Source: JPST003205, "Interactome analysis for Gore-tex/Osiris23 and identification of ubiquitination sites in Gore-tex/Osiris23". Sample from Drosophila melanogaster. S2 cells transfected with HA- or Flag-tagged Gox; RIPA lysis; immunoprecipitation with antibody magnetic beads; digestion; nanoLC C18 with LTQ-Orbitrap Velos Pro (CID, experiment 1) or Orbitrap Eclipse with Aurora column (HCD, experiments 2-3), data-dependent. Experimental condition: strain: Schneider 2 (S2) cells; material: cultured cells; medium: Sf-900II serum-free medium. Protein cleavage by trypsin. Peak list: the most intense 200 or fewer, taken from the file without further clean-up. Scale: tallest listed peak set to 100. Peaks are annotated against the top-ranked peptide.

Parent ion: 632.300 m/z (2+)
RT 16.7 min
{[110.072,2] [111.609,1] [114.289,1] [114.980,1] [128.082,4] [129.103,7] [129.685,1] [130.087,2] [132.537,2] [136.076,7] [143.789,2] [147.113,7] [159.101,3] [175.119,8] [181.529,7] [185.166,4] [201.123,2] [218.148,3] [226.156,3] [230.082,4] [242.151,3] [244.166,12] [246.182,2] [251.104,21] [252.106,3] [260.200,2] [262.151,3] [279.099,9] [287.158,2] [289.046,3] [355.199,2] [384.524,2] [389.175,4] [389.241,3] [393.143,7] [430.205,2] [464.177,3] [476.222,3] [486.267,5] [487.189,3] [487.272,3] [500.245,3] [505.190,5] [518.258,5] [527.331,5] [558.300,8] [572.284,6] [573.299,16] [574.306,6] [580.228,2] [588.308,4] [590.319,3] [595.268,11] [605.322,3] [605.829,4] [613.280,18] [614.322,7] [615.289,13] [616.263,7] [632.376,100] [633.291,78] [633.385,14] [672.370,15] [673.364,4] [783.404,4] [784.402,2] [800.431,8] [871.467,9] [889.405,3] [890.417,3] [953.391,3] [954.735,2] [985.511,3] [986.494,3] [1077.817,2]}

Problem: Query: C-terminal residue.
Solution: That is lysine (K).

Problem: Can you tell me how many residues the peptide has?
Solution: 12 residues.

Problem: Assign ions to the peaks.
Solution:
  147.113 y1 +K
  244.166 y2 +P
  486.267 y5 +GGQ
  573.299 y6 +S
  287.158 y6^2
  672.370 y7 +V
  800.431 y8 +Q
  871.467 y9 +A
  985.511 y10 +N
  279.099 b2 +DY
  393.143 b3 +N
  464.177 b4 +A
  129.103 y1-H2O
  130.087 y1-NH3
  226.156 y2-H2O
  355.199 y3-NH3
  783.404 y8-NH3
  251.104 a2
  136.076 immonium Y
  252.106 a2 isotope
  487.272 y5 isotope
  574.306 y6 isotope
  784.402 y8-NH3 isotope

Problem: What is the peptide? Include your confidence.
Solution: DYNAQVSGGQPK (prob. 99%)